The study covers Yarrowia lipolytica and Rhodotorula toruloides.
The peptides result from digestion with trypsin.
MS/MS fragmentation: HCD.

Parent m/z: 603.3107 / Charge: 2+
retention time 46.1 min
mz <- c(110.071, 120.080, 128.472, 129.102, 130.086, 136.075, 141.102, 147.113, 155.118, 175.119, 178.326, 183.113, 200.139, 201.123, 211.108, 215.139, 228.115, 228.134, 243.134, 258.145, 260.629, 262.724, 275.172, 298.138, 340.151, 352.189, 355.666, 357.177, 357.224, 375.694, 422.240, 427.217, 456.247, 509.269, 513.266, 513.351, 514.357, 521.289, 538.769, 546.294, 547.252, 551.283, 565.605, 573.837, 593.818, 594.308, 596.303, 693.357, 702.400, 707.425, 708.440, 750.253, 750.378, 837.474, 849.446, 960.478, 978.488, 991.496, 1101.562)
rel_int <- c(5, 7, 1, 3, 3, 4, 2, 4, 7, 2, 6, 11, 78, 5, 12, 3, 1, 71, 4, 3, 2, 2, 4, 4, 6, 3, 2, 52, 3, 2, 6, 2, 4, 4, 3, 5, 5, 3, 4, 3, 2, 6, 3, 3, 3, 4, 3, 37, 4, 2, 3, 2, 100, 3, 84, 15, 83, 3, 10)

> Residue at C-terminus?
It is lysine (K).

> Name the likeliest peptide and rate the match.
#1 NLEVGPSSFQK: near certain, 99%

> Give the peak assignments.
147.113: y1
275.172: y2
422.240: y3
509.269: y4
596.303: y5
693.357: y6
750.378: y7
375.694: y7++
849.446: y8
978.488: y9
546.294: y10++
228.134: b2
357.177: b3
456.247: b4
513.266: b5
129.102: y1-H2O
130.086: y1-NH3
258.145: y2-NH3
960.478: y9-H2O
211.108: b2-NH3
340.151: b3-NH3
200.139: a2
594.308: prec-H2O++
215.139: int. LE-CO
243.134: int. LE
547.252: int. PSSFQ
120.080: imm F

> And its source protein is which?
non-specific serine/threonine protein kinase (RHTO0S_05e09934g, A0A061ATS1, Rhodotorula toruloides), residues 416 to 426; the same sequence is also encoded elsewhere (other genes: 1).

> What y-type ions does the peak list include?
y1, y2, y3, y4, y5, y6, y7, y8, y9 and y10.

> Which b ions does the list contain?
b2, b3, b4 and b5.